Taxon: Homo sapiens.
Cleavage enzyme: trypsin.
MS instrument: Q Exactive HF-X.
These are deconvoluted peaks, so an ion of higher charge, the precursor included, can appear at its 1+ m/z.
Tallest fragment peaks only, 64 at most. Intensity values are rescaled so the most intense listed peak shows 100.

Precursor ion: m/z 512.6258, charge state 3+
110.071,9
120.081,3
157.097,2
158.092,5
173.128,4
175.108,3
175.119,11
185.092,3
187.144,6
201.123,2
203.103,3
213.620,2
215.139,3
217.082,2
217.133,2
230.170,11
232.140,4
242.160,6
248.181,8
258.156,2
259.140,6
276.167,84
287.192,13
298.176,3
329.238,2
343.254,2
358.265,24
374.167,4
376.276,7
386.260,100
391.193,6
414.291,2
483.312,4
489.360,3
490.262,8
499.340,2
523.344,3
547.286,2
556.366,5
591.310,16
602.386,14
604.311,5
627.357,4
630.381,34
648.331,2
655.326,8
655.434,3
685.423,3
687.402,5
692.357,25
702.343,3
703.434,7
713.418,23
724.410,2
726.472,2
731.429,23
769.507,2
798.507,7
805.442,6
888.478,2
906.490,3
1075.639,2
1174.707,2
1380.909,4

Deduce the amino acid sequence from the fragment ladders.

The uncharged mass of the precursor at m/z 512.6258 (3+) is 1534.856 Da.

The y ladder begins at 19.018 (water plus a proton) and is read from the C-terminus:
y1 175.119: +156.101 = R
y2 276.167: +101.048 = T
y3 391.193: +115.026 = D
y4 490.262: +99.069 = V
y5 591.310: +101.048 = T
y6 692.357: +101.047 = T
y7 805.442: +113.085 = L/I
y8 906.490: +101.048 = T
The last y ion falls 629.37 short of MH+, which corresponds to a stretch that the mass alone does not identify

b series, reading in from the N-terminus, initial value a proton (1.007):
b1 287.192: +286.185 = G with the terminal +229.16
b2 386.260: +99.068 = V
b3 483.312: +97.052 = P
b4 630.381: +147.069 = F
b5 731.429: +101.048 = T

Calculated mass 1534.856 Da; matched peptide (tmt)-GVPFTLTTVDTR. The mass differences alone cannot distinguish L from I.

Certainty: 0.99
Marked peaks: imm F = 120.08, y(1)-NH3 = 158.09, int(TV-CO) = 173.13, int(TT-CO) = 175.11, y(1) = 175.12, int(TT-H2O) = 185.09, int(TL-CO) = 187.14, int(TV) = 201.12, int(TT) = 203.10, int(TL) = 215.14, int(DT) = 217.08, cleaved tag = 230.17, y(2)-H2O = 258.16, y(2)-NH3 = 259.14, y(2) = 276.17, b(1) = 287.19, a(2) = 358.27, y(3)-NH3 = 374.17, b(2) = 386.26, y(3) = 391.19, b(3) = 483.31, y(4) = 490.26, y(5) = 591.31, a(4) = 602.39, b(4) = 630.38, y(6) = 692.36, a(5) = 703.43, b(5)-H2O = 713.42, b(5) = 731.43, y(7) = 805.44, y(8)-H2O = 888.48, y(8) = 906.49